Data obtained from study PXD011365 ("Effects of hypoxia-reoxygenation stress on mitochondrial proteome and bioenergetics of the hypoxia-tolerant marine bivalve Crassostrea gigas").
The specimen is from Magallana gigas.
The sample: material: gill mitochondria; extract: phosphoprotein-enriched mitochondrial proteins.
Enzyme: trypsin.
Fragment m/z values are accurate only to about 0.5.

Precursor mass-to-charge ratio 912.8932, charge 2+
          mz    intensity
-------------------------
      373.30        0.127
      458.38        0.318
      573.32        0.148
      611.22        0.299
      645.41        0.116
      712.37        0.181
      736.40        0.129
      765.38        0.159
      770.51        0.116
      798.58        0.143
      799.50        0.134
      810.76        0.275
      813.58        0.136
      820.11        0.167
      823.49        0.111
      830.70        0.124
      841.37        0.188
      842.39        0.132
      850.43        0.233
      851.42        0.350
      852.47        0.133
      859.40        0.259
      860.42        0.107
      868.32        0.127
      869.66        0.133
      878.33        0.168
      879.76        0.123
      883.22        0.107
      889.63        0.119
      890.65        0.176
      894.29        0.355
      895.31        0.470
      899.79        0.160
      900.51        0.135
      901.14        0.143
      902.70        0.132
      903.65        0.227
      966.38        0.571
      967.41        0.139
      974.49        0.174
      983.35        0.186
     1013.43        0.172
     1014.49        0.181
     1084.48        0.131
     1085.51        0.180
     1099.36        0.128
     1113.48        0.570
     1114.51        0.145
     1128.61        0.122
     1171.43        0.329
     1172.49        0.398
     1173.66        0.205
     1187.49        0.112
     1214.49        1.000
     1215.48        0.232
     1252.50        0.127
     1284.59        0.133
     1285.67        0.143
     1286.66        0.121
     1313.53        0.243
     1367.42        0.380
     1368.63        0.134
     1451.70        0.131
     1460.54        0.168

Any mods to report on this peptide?
Yes, it has carbamidomethylation on C3.

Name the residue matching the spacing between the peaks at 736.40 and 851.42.
The interval measures 115.02 and matches aspartate (D), residue mass 115.03.

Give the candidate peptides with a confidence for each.
GFC(+57.02)FVTFDDYDPVDK
Conf.: 99%

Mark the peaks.
m/z 458.38: y4
m/z 573.32: y5
m/z 611.22: b5
m/z 712.37: b6
m/z 736.40: y6
m/z 841.37: b7-18
m/z 842.39: b7-18 13C
m/z 851.42: y7
m/z 852.47: y7 13C
m/z 859.40: b7
m/z 860.42: b7 13C
m/z 966.38: y8
m/z 967.41: y8 13C
m/z 974.49: b8
m/z 1113.48: y9
m/z 1114.51: y9 13C
m/z 1214.49: y10
m/z 1215.48: y10 13C
m/z 1252.50: b10
m/z 1313.53: y11
m/z 1367.42: b11
m/z 1460.54: y12

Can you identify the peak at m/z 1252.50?
mz=1252.50; ion=b10; description=the first 10 residues (GFCFVTFDDY), charge 1+